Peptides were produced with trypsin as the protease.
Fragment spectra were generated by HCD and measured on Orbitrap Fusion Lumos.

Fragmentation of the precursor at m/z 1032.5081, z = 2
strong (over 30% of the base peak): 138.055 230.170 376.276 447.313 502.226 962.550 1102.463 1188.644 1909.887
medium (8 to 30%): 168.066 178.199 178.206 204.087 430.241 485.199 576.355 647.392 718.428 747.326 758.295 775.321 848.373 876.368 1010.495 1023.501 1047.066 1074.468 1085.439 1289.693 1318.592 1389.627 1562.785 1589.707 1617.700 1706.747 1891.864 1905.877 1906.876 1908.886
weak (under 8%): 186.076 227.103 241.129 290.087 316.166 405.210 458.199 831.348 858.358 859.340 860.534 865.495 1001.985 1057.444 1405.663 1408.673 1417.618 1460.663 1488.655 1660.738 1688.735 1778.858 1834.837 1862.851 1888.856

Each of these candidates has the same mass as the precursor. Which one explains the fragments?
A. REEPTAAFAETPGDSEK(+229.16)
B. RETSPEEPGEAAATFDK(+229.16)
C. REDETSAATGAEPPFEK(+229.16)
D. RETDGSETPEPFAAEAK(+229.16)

RETDGSETPEPFAAEAK(+229.16), labeled D.

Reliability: high, 99%
Matched peaks: {"502.226": "b4", "962.550": "y7", "447.313": "y2", "230.170": "tag ion", "1102.463": "b10", "1188.644": "y9", "376.276": "y1", "775.321": "b7", "1562.785": "y13", "1074.468": "a10", "1023.501": "precursor-H2O++", "485.199": "b4-NH3", "647.392": "y4", "718.428": "y5", "876.368": "b8", "576.355": "y3", "747.326": "a7", "1617.700": "b15", "1289.693": "y10", "1589.707": "a15", "1085.439": "b10-NH3", "848.373": "a8", "1389.627": "a13", "758.295": "b7-NH3", "1460.663": "a14", "316.166": "int(PFA)", "1688.735": "b16", "1488.655": "b14", "865.495": "y6", "859.340": "b8-NH3", "1417.618": "b13", "858.358": "b8-H2O", "1660.738": "a16", "1778.858": "y15", "227.103": "int(PE)"}